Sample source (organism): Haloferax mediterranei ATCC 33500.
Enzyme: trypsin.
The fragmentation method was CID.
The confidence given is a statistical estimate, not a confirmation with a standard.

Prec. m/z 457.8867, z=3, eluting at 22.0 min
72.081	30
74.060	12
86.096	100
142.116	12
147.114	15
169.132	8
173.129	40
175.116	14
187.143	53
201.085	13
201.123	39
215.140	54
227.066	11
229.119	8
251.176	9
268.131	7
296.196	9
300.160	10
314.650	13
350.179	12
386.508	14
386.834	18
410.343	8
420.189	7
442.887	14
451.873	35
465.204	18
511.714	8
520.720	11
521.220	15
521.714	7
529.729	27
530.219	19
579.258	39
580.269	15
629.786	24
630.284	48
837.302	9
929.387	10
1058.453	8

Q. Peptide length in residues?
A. Length: 13 residues.

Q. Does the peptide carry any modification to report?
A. No, none to report.

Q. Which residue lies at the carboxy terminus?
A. That is arginine (R).

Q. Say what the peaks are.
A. y1 (175.116); y7++ (350.179); y9++ (465.204); y10 (1058.453); y10++ (529.729); y11++ (579.258); y11+++ (386.508); y12++ (629.786); b2 (215.140); y10-H2O++ (520.720); y10-NH3++ (521.220); b3-H2O (296.196); a2 (187.143); int(TV-CO) (173.129); int(TV) (201.123); int(VE) (229.119); immonium V (72.081); immonium T (74.060); immonium L/I (86.096)

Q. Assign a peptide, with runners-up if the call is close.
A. LTVEDDAGHATSR (0.99)